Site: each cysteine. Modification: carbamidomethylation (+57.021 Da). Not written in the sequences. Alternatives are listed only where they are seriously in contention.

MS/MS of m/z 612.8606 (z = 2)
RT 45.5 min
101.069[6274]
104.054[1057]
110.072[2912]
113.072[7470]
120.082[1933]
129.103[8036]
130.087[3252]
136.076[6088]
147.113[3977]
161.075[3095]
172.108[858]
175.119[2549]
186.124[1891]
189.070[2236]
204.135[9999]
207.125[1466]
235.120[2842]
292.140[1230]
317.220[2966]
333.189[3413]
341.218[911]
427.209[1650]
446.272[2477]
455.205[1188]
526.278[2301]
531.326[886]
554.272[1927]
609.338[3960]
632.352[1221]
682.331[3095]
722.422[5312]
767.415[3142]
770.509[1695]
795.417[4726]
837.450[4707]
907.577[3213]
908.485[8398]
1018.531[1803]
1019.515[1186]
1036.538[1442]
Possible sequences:
1. YGPHVQLLLGK (prob. 99%)
Elemental formula: C58H93N15O14; Mass error: +3.3 ppm; Bond coverage: 9 of 10; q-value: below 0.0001; Precursor neutral mass: 1223.707 Da; Stretches of unproven order: G2-P3
Ions assigned:
204.14: y2
129.10: y1-H2O
136.08: Y immonium
795.42: b7
147.11: y1
130.09: y1-NH3
907.58: y8
682.33: b6
317.22: y3
110.07: H immonium
235.12: int. PH
526.28: a5
554.27: b5
186.12: y2-H2O
770.51: y7
427.21: a4
207.13: int. PH-CO
292.14: int. GPH
455.21: b4
341.22: int. VQL
531.33: y10²⁺
Another precursor seems to contribute: GMQADLYIGTR (2+), giving y1 175.12, b2 189.07, y3 333.19, y4 446.27, y5 609.34, y6 722.42, y7 837.45, y8 908.49, y9 1036.54

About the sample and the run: Recorded for this sample: material: cell pellet. The peptides result from digestion with trypsin. Note that the instrument was Q Exactive.